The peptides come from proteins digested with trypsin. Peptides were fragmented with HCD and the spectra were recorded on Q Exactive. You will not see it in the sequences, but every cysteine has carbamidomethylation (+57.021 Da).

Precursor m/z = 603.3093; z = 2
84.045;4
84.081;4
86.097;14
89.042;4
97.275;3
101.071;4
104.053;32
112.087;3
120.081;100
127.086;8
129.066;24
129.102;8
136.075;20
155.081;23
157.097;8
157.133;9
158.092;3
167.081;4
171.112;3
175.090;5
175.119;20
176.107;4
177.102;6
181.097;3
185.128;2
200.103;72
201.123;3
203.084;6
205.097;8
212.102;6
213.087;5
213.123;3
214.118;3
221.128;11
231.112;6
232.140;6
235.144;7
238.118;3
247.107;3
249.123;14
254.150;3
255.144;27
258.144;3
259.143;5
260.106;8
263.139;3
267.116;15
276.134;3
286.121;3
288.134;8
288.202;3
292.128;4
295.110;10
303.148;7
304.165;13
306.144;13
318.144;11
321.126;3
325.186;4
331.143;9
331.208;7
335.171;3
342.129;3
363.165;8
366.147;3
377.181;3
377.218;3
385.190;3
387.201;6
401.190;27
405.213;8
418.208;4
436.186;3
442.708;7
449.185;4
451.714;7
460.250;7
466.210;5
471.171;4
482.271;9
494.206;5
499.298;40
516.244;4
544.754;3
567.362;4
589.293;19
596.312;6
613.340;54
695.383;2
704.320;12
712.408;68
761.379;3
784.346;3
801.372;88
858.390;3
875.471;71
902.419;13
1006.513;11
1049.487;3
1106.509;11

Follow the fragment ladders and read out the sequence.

At charge 2+, a precursor m/z of 603.3093 gives a neutral mass of 1204.604 Da.

Series: y; read from: C-terminus; start: water plus a proton (19.018):
y1 175.119: +156.101 = R
y2 288.202: +113.083 = L/I
y4 499.298: +211.096 = possibly N + P
y5 613.340: +114.042 = N
y6 712.408: +99.068 = V
y7 875.471: +163.063 = Y
y8 1006.513: +131.042 = M
Final y -> MH+: 199.10 = possibly A + Q

Start at 1.007 (a proton) and follow the b series from the N-terminus:
b ion 129.066: +128.059 = possibly Q, or A + G
b ion 200.103: +71.037 = A
b ion 331.143: +131.040 = M
b ion 494.206: +163.063 = Y

Combined: (128.059 Da)AMYVN(211.096 Da)LR. These steps give only the mass of each gap. Leu and Ile weigh the same, so both are written L.

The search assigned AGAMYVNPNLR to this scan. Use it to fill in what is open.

The gap of 128.059 is AG, calculated 128.059.
The gap of 211.096 is PN, calculated 211.096.
The whole peptide comes to 1204.602 Da, against 1204.604 measured.

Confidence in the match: almost certain
Peak assignments: y1 at 175.119; y2 at 288.202; y4 at 499.298; y5 at 613.340; y6 at 712.408; y7 at 875.471; y8 at 1006.513; b2 at 129.066; b3 at 200.103; b4 at 331.143; b5 at 494.206; y1-NH3 at 158.092; y4-NH3 at 482.271; y5-NH3 at 596.312; y6-NH3 at 695.383; a2 at 101.071; a4 at 303.148; a5 at 466.210; int GAM at 260.106; int PNL at 325.186; int AMY at 366.147; int YVN at 377.181; imm L/I at 86.097; imm M at 104.053; imm R-NH3 at 112.087; imm Y at 136.075
Probable co-eluting peptide: VGFTPDEEVGR, 2+, precursor 603.29. Ions: b2 at 157.097; y2 at 232.140; b3 at 304.165; y3 at 331.208; b4 at 405.213; y4 at 460.250; y5 at 589.293; y6 at 704.320; y7 at 801.372; y8 at 902.419; y9 at 1049.487; y10 at 1106.509